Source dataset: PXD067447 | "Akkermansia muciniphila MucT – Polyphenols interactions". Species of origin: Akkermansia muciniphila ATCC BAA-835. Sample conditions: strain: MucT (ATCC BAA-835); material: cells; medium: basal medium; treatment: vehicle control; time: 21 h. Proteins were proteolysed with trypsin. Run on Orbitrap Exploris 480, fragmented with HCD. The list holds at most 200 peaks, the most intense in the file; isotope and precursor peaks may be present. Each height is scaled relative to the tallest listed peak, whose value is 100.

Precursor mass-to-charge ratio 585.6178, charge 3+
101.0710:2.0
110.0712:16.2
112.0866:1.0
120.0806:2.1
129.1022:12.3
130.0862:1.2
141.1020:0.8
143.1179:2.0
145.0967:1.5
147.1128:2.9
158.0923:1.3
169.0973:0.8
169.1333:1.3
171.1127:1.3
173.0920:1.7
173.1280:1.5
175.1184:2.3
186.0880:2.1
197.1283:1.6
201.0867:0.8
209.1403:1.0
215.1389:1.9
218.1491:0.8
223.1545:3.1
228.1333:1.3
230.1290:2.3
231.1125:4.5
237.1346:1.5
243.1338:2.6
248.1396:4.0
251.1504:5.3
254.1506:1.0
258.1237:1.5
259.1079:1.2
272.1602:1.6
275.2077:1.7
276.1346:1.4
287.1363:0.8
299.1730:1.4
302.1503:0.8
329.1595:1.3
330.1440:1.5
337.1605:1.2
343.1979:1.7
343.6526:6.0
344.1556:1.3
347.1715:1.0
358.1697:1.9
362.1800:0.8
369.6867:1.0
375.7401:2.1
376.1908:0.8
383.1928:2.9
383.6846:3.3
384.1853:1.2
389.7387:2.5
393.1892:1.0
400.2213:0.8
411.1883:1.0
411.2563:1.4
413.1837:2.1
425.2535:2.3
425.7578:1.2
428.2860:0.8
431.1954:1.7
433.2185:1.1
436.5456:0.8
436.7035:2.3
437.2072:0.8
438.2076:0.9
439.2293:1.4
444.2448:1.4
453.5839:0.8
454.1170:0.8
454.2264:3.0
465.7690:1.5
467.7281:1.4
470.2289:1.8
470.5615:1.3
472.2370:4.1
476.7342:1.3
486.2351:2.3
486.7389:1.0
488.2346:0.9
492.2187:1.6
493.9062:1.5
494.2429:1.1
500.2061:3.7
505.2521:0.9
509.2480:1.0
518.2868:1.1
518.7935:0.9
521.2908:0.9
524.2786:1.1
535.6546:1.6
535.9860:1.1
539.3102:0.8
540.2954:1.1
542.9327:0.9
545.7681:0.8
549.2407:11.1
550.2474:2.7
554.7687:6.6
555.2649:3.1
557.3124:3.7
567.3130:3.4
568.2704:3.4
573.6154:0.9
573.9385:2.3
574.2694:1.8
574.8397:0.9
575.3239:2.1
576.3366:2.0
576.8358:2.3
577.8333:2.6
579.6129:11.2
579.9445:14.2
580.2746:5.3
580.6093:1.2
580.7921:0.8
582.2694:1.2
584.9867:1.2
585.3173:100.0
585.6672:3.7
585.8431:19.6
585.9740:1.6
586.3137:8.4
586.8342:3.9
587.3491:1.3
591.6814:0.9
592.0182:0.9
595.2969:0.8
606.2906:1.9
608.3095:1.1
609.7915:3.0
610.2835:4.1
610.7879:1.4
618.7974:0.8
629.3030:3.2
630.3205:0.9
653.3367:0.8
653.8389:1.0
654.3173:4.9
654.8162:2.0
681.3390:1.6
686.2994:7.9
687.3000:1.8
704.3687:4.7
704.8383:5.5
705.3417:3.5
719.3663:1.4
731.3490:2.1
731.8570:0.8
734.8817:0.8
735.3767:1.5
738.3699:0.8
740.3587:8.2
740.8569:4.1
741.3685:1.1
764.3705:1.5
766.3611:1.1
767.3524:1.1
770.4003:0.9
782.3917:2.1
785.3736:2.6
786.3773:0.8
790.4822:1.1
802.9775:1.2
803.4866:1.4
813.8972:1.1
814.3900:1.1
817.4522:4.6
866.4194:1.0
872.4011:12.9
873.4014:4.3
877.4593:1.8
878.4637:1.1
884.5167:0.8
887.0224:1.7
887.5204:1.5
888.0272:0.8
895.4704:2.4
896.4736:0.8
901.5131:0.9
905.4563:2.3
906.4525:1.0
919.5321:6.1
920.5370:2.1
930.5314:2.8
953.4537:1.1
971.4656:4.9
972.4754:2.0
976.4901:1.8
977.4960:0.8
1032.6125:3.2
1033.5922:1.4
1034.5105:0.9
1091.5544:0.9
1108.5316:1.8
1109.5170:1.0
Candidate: QFATAQHVSVHGYN(-17.03)GR
Assignment confidence: 70%
Runners-up: none close
Neutral mass: 1753.832 Da
Peak assignments: 175.1184: y1 +R, 329.1595: y3 +N(-17.03)G, 492.2187: y4 +Y, 549.2407: y5 +G, 686.2994: y6 +H, 343.6526: y6++, 785.3736: y7 +V, 393.1892: y7++, 872.4011: y8 +S, 436.7035: y8++, 971.4656: y9 +V, 486.2351: y9++, 1108.5316: y10 +H, 554.7687: y10++, 618.7974: y11++ +Q, 654.3173: y12++ +A, 704.8383: y13++ +T, 470.2289: y13+++, 740.3587: y14++ +A, 493.9062: y14+++, 813.8972: y15++ +F, 542.9327: y15+++, 276.1346: b2 +QF, 347.1715: b3 +A, 158.0923: y1-NH3, 545.7681: y10-H2O++, 609.7915: y11-H2O++, 610.2835: y11-NH3++, 731.3490: y14-H2O++, 258.1237: b2-H2O, 259.1079: b2-NH3, 330.1440: b3-NH3, 431.1954: b4-NH3, 629.3030: b6-H2O, 766.3611: b7-H2O, 767.3524: b7-NH3, 383.6846: b7-H2O++, 866.4194: b8-NH3, 433.2185: b8-H2O++, 953.4537: b9-NH3, 476.7342: b9-H2O++, 595.2969: b11-NH3++, 101.0710: a1, 248.1396: a2, 579.6129: p-H2O+++, 579.9445: p-NH3+++, 145.0967: internal AT-CO, 173.0920: internal AT, 209.1403: internal HV-CO, 237.1346: internal HV, 337.1605: internal AQH, 438.2076: internal TAQH, 110.0712: imm(H), 112.0866: imm(R-NH3), 120.0806: imm(F), 344.1556: y6++ isotope, 384.1853: b7-H2O++ isotope, 437.2072: y8++ isotope, 470.5615: y13+++ isotope, 486.7389: y9++ isotope, 494.2429: y14+++ isotope, 550.2474: y5 isotope, 580.2746: p-NH3+++ isotope, 580.6093: p-NH3+++ 2nd isotope, 610.7879: y11-NH3++ isotope, 654.8162: y12++ isotope, 687.3000: y6 isotope, 705.3417: y13++ isotope, 731.8570: y14-H2O++ isotope, 740.8569: y14++ isotope, 786.3773: y7 isotope, 873.4014: y8 isotope, 972.4754: y9 isotope